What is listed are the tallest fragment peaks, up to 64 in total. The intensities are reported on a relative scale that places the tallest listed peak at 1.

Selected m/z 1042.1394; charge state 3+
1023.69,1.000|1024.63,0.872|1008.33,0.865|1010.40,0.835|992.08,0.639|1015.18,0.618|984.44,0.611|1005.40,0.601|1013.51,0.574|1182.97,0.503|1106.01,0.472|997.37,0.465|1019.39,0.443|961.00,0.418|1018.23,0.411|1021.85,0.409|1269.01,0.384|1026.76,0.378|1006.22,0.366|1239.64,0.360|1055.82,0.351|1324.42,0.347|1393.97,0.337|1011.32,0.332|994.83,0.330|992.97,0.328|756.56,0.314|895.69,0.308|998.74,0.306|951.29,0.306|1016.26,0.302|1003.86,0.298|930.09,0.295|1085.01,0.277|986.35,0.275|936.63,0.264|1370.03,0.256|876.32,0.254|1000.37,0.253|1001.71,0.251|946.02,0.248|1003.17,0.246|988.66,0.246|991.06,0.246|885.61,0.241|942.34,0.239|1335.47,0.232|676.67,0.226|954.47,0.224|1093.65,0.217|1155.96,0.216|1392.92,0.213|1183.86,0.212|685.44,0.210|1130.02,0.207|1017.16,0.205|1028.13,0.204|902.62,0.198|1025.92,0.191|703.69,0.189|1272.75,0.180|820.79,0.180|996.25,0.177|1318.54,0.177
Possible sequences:
  ASSASEDIHENVEEEQTNVAVEHEVSER (confidence 0.90)
Modified residues: none; Molecular formula: C126H198N38O55; Matched intensity: 12%; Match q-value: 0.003; Taxon: Selaginella moellendorffii; Neutral mass: 3123.396 Da; Residues whose order the peaks leave open: A1-I8, H9-Q16, A20-V21, H23-E24, V25-R28
Explained peaks:
ion	m/z
b13++ or y12++	685.44
y6	756.56
y7	885.61
b18++	986.35
y9	1055.82
y20++	1182.97
y11	1269.01
b24++	1318.54
y12	1370.03

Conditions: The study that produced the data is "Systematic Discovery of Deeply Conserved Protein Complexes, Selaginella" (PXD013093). The sample analysed here came from Selaginella moellendorffii. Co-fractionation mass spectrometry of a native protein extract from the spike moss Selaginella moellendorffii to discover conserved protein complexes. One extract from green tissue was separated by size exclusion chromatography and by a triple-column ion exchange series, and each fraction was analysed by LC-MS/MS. The sample: run type: fraction series; material: green tissue; extract: native protein extract, size exclusion chromatography; fraction: SEC fraction 06. Proteolysis was carried out with trypsin. The mass spectrometer used for acquisition was Orbitrap Fusion Lumos. The fragment scans are low resolution (about ±0.5 m/z).